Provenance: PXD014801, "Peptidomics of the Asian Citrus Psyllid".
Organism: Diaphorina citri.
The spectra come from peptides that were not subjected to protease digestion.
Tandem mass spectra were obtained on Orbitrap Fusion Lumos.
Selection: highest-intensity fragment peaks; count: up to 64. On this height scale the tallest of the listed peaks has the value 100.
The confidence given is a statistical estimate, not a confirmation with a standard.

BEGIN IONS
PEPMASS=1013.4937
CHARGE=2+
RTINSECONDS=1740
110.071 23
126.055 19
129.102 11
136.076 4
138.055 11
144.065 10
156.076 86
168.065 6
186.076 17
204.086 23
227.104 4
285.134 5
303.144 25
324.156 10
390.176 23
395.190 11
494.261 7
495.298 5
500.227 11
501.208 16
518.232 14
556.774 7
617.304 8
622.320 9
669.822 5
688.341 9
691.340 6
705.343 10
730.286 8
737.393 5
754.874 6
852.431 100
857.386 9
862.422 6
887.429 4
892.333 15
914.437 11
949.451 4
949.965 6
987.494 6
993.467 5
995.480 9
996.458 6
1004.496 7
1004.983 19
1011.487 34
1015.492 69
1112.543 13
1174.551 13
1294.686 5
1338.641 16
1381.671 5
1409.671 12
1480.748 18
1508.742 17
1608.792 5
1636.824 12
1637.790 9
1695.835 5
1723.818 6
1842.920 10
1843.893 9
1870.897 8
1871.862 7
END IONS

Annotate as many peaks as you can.
y1 156.076, y2 303.144, y3 390.176, y4 518.232, y5 617.304, y6 688.341, y8 914.437, y9 1011.487, y10 1174.551, y17(2+) 949.451, b5 495.298, b8 737.393, b9 852.431, b10 1015.492, b11 1112.543, b11(2+) 556.774, b13 1338.641, b13(2+) 669.822, b14 1409.671, b14(2+) 705.343, b15 1508.742, b15(2+) 754.874, b16 1636.824, b17 1723.818, b17(2+) 862.422, b18 1870.897, y2-18 285.134, y4-18 500.227, y4-17 501.208, y9-18 993.467, a10 987.494, a15 1480.748, a17 1695.835, precursor-18(2+) 1004.496, precursor-17(2+) 1004.983, internal PE 227.104, internal PPE 324.156, internal PPEA 395.190, internal PPEAV 494.261, internal PPEAVQ 622.320, imm(H) 110.071, imm(Y) 136.076

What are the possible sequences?
- GAPIRGNADYPPEAVQSFH (prob. 99%)

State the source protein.
Death-associated protein 1 (LOC103518836, A0A1S3DJB6), residues 58 to 76.

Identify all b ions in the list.
b5, b8, b9, b10, b11, b13, b14, b15, b16, b17 and b18.

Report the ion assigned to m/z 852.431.
m/z 852.431 is identified as b9, representing the first 9 residues (GAPIRGNAD), charge 1+.